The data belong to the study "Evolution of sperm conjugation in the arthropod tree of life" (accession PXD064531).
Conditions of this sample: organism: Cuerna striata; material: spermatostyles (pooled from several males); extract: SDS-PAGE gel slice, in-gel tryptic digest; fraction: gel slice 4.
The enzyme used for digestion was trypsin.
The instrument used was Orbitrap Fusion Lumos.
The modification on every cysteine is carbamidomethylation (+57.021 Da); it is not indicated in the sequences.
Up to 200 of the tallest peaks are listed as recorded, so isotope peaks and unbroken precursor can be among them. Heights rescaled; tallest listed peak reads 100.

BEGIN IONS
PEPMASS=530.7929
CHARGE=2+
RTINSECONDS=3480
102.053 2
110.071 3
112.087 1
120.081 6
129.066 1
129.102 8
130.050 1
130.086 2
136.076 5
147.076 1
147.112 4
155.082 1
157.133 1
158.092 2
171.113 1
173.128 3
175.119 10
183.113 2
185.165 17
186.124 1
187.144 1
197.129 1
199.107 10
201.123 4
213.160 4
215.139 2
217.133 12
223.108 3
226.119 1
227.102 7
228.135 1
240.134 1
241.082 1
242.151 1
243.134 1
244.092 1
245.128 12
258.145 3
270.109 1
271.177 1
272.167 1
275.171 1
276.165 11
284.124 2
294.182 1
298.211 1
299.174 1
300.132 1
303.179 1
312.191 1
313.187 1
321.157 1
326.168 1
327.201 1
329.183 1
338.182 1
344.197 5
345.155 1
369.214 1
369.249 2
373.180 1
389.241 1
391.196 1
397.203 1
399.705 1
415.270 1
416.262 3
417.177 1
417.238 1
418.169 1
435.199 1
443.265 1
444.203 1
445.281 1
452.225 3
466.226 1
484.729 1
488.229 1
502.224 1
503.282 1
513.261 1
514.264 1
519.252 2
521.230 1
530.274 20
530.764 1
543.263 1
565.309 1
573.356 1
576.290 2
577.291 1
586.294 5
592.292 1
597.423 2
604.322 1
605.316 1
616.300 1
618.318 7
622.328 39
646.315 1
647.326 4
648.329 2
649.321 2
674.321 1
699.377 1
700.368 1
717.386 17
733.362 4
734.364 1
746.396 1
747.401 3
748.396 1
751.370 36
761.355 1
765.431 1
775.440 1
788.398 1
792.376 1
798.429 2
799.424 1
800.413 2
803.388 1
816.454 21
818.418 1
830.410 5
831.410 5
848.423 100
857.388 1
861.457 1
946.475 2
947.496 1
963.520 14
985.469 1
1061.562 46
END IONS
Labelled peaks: y1 +R at 175.119, y2 +Y at 338.182, y3 +N at 452.225, y4 +L at 565.309, y5 +G at 622.328, y6 +E at 751.370, y7 +P at 848.423, y8 +V at 947.496, b2 +IV at 213.160, y1-NH3 at 158.092, y2-NH3 at 321.157, y3-NH3 at 435.199, y6-H2O at 733.362, y7-H2O at 830.410, a2 at 185.165, internal GL at 171.113, internal VP at 197.129, internal PE-CO at 199.107, internal PE at 227.102, internal LN at 228.135, internal PEG at 284.124, internal VPE at 326.168, imm. R-NH3 at 112.087, imm. Y at 136.076, y6-H2O isotope at 734.364, y7-H2O isotope at 831.410
Peptide call: IVPEGLNYR
Estimated confidence: 98%
Elemental formula: C48H77N13O14
Explained intensity: 46%
Backbone bonds with an ion: 8 of 8
Protein match: Secondary thiamine-phosphate synthase enzyme (g.7426, A0A1B6GSG1)
Location: 82-90
Measured neutral mass: 1059.571 Da
Stretches of unproven order: none
Probable co-eluting peptide: PFVVVQDTR, charge 2, m/z 530.79; its peaks: b2 at 245.128, y2 at 276.165, b3 at 344.197, y3 at 391.196, b4 at 443.265, y4 at 519.252, y5 at 618.318, y6 at 717.386, y7 at 816.454, y8 at 963.520